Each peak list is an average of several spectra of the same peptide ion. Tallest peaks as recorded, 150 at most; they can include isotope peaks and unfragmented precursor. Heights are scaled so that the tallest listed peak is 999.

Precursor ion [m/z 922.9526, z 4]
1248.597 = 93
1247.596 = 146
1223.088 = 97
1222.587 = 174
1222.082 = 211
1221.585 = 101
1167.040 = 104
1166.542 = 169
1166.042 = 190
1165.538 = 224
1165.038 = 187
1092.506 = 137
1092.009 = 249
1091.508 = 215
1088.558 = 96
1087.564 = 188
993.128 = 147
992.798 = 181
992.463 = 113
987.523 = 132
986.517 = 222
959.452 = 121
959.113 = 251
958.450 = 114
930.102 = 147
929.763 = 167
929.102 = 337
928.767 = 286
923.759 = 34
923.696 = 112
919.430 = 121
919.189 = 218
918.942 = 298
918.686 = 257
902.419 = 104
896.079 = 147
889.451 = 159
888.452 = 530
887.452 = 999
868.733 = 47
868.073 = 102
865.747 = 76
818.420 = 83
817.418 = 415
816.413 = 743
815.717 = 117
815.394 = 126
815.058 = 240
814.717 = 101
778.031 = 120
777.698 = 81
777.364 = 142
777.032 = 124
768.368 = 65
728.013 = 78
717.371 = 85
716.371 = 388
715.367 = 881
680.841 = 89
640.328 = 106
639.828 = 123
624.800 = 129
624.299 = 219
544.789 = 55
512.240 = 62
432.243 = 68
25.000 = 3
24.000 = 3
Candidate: KHTAPGVLSMANAGPNTN[Deamidated]GSQFFIC[Carbamidomethyl]TVATPWLDGK
Match confidence: 70%
Alternatives: KHTAPGVLSMANAGPN[Deamidated]TNGSQFFIC[Carbamidomethyl]TVATPWLDGK (15%); KHTAPGVLSMANAGPNTNGSQ[Deamidated]FFIC[Carbamidomethyl]TVATPWLDGK (5%)
Fragment assignments (best match): 432.24 = y4 | 512.24 = internal PWLD | 624.30 = y11++ | 624.80 = y11++ isotope | 639.83 = b13++ | 640.33 = b13++ isotope | 680.84 = y12++ | 715.37 = y6 | 716.37 = y6 isotope | 717.37 = y6 2nd isotope | 728.01 = b22+++ | 777.03 = b23+++ | 777.36 = b23+++ isotope | 777.70 = b23+++ 2nd isotope | 778.03 = b23+++ 3rd isotope | 814.72 = b24+++ | 815.06 = b24+++ isotope | 815.39 = b24+++ 2nd isotope | 815.72 = b24+++ 3rd isotope | 816.41 = y7 | 817.42 = y7 isotope | 818.42 = y7 2nd isotope | 868.07 = b25+++ | 887.45 = y8 | 888.45 = y8 isotope | 889.45 = y8 2nd isotope | 918.69 = prec-NH3++++ | 918.94 = prec-NH3++++ isotope | 919.19 = prec-NH3++++ 2nd isotope | 919.43 = prec-NH3++++ 3rd isotope | 958.45 = b28+++ | 986.52 = y9 | 987.52 = y9 isotope | 1087.56 = y10 | 1088.56 = y10 isotope | 1091.51 = b22++ | 1092.01 = b22++ isotope | 1092.51 = b22++ 2nd isotope | 1165.04 = b23++ | 1165.54 = b23++ isotope | 1166.04 = b23++ 2nd isotope | 1166.54 = b23++ 3rd isotope | 1221.59 = b24++ | 1222.08 = b24++ isotope | 1222.59 = b24++ 2nd isotope | 1223.09 = b24++ 3rd isotope | 1247.60 = y11 | 1248.60 = y11 isotope

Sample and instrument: Sample origin: Zea mays. Fragmentation was done with CID.